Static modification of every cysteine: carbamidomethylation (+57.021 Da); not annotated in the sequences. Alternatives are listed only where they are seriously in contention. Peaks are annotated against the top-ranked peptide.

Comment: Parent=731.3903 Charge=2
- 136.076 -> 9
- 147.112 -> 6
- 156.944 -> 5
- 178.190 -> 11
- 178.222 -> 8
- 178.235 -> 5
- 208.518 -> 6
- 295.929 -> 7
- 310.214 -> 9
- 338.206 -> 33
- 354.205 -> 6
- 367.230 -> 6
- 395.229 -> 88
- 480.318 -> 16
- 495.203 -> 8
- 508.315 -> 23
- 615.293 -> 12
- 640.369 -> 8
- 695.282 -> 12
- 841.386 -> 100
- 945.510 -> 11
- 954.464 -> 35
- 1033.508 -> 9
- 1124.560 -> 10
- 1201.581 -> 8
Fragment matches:
- 147.112: y1
- 310.214: a3
- 338.206: b3
- 367.230: a4
- 395.229: b4
- 480.318: a5
- 495.203: int. PEHM
- 508.315: b5
- 615.293: y5
- 695.282: int. PEHMAE
- 841.386: y7
- 954.464: y8
- 1124.560: y10
Possible sequences:
1. (pyro)-QLLGLLPEHMAEK (0.99)
Modified residues: cyclisation to pyroglutamate on the N-terminus
Cleavages seen: 6 of 12
Taxon: Homo sapiens
Order not shown by the fragments: Q1-L3, P7-E8, H9-E12

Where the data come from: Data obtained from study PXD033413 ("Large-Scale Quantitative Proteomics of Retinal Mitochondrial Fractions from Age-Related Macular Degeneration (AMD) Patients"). The material is from Homo sapiens. Conditions of this sample: material: retinal pigment epithelium, organelle-enriched fraction; clinical group: no AMD (Minnesota Grading System stage 1). The sample was digested using trypsin. Instrument = Orbitrap Fusion Lumos.